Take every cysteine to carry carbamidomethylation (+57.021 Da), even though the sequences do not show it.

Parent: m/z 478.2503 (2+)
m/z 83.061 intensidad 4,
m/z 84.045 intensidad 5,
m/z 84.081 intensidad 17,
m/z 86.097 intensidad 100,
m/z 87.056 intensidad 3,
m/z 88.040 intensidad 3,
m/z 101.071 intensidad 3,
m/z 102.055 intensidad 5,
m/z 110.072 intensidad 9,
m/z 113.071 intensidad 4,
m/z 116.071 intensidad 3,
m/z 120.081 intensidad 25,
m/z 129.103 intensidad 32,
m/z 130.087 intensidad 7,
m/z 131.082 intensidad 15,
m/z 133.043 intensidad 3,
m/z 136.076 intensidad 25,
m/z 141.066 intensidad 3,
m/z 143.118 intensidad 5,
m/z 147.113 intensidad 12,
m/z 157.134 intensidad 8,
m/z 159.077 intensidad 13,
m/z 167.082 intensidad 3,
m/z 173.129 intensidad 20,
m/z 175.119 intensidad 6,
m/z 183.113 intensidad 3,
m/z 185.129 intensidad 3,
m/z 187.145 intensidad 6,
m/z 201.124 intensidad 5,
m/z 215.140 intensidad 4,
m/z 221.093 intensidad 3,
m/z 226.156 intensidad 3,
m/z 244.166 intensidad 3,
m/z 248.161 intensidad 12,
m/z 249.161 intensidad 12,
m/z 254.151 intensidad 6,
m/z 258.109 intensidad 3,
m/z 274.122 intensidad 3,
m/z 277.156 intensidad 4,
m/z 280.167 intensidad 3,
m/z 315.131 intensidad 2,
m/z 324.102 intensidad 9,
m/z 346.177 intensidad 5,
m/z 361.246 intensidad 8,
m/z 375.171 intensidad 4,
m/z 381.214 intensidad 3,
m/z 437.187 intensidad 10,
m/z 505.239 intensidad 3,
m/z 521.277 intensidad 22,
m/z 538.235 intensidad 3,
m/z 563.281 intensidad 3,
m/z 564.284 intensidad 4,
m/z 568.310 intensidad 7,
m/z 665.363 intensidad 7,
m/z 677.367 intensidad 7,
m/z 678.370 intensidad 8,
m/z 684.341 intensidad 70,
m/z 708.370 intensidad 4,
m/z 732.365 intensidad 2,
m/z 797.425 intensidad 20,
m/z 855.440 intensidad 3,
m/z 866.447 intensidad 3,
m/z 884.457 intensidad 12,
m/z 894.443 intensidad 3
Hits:
* ASIYCLTK: confident
Calculated monoisotopic mass: 954.4845 Da; Mass error: +1.7 ppm; Share of listed intensity explained: 75%; Backbone bonds with an ion: 7 of 7; Precursor neutral mass: 954.486 Da; Order not fixed by the main ion series: none
Ions assigned:
m/z 83.061 intensidad 4 unknown,
m/z 84.045 intensidad 5 unknown,
m/z 84.081 intensidad 17 K-NH3 immonium,
m/z 86.097 intensidad 100 L/I immonium,
m/z 87.056 intensidad 3 unknown,
m/z 88.040 intensidad 3 unknown,
m/z 101.071 intensidad 3 unknown,
m/z 102.055 intensidad 5 unknown,
m/z 110.072 intensidad 9 unknown,
m/z 113.071 intensidad 4 unknown,
m/z 116.071 intensidad 3 unknown,
m/z 120.081 intensidad 25 unknown,
m/z 129.103 intensidad 32 y1-H2O,
m/z 130.087 intensidad 7 y1-NH3,
m/z 131.082 intensidad 15 a2,
m/z 133.043 intensidad 3 C(cam) immonium,
m/z 136.076 intensidad 25 Y immonium,
m/z 141.066 intensidad 3 b2-H2O,
m/z 143.118 intensidad 5 unknown,
m/z 147.113 intensidad 12 y1,
m/z 157.134 intensidad 8 unknown,
m/z 159.077 intensidad 13 b2,
m/z 167.082 intensidad 3 unknown,
m/z 173.129 intensidad 20 internal SI-CO,
m/z 175.119 intensidad 6 unknown,
m/z 183.113 intensidad 3 internal SI-H2O,
m/z 185.129 intensidad 3 unknown,
m/z 187.145 intensidad 6 internal LT-CO,
m/z 201.124 intensidad 5 internal SI,
m/z 215.140 intensidad 4 internal LT,
m/z 221.093 intensidad 3 unknown,
m/z 226.156 intensidad 3 unknown,
m/z 244.166 intensidad 3 a3,
m/z 248.161 intensidad 12 y2,
m/z 249.161 intensidad 12 internal IY-CO,
m/z 254.151 intensidad 6 b3-H2O,
m/z 258.109 intensidad 3 unknown,
m/z 274.122 intensidad 3 internal CL,
m/z 277.156 intensidad 4 internal IY,
m/z 280.167 intensidad 3 unknown,
m/z 315.131 intensidad 2 unknown,
m/z 324.102 intensidad 9 internal YC,
m/z 346.177 intensidad 5 unknown,
m/z 361.246 intensidad 8 y3,
m/z 375.171 intensidad 4 internal CLT,
m/z 381.214 intensidad 3 unknown,
m/z 437.187 intensidad 10 internal IYC,
m/z 505.239 intensidad 3 unknown,
m/z 521.277 intensidad 22 y4,
m/z 538.235 intensidad 3 internal YCLT,
m/z 563.281 intensidad 3 unknown,
m/z 564.284 intensidad 4 unknown,
m/z 568.310 intensidad 7 unknown,
m/z 665.363 intensidad 7 unknown,
m/z 677.367 intensidad 7 unknown,
m/z 678.370 intensidad 8 unknown,
m/z 684.341 intensidad 70 y5,
m/z 708.370 intensidad 4 unknown,
m/z 732.365 intensidad 2 unknown,
m/z 797.425 intensidad 20 y6,
m/z 855.440 intensidad 3 unknown,
m/z 866.447 intensidad 3 y7-H2O,
m/z 884.457 intensidad 12 y7,
m/z 894.443 intensidad 3 unknown

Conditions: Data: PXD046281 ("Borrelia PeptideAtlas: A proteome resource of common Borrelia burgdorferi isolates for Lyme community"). Organism: Borreliella burgdorferi. Sample conditions: run type: fraction series; strain: B31-5A4; extract: total proteome, high pH reversed-phase fractionation; fraction: fraction 13.